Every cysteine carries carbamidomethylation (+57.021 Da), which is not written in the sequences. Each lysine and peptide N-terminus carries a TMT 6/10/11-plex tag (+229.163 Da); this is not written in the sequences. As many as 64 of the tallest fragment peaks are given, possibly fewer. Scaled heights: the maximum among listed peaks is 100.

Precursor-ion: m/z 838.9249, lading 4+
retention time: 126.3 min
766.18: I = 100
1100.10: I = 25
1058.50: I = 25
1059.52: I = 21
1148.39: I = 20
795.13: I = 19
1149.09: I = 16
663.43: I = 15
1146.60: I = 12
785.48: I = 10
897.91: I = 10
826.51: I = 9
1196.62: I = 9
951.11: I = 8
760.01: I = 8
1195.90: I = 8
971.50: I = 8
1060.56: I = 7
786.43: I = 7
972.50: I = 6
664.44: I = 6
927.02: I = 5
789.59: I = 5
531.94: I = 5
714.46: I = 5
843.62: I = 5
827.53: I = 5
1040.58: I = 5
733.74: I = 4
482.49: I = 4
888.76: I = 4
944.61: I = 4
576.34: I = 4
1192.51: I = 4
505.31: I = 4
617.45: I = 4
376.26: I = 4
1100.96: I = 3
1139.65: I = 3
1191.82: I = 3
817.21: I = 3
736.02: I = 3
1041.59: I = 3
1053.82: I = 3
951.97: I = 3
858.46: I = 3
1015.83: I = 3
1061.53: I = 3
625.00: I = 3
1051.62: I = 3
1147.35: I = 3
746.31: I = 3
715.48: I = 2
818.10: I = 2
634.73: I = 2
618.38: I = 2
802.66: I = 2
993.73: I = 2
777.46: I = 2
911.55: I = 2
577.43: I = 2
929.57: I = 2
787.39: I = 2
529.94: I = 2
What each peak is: 376.26 y1, 505.31 y2, 576.34 y3, 577.43 y3 iso1, 663.43 y4, 664.44 y4 iso1, 714.46 b4, 715.48 b4 iso1, 766.18 y19³⁺, 785.48 b5, 786.43 b5 iso1, 795.13 y20³⁺, 826.51 y5, 827.53 y5 iso1, 897.91 b22³⁺, 951.11 y15²⁺, 971.50 b6, 1040.58 b7-H2O, 1041.59 b7-H2O iso1, 1058.50 b7, 1059.52 b7 iso1, 1148.39 y19²⁺
Top hit: LIEEAWSPPAEGEHSLEGEVHYSAEK
Confidence: 99%
Modifications: only the fixed ones
Formula: C144[13C]8H228N34[15N]2O49
Theoretical neutral mass: 3351.6665 Da
Precursor error: +1.2 ppm
Cleavages seen: 10 of 25
Source protein: N-alpha-acetyltransferase 25, NatB auxiliary subunit (NAA25, Q14CX7)
Order not shown by the fragments: L1-E4, P8-E11, G12-H21

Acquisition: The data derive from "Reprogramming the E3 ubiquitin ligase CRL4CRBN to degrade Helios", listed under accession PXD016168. Source species: Homo sapiens. The sample: run type: fraction series; strain: Jurkat; material: cells; health: T-cell acute lymphoblastic leukemia cell line; time: 4 hours; tmt channels: vehicle (DMSO) x3, ALV1 1 µM, ALV2 1 µM; fraction: 1. Proteolysis: trypsin. The peptide ions were fragmented by CID; the mass spectrometer was Orbitrap Fusion Lumos. Low-resolution MS/MS; allow 0.5 m/z on fragment masses.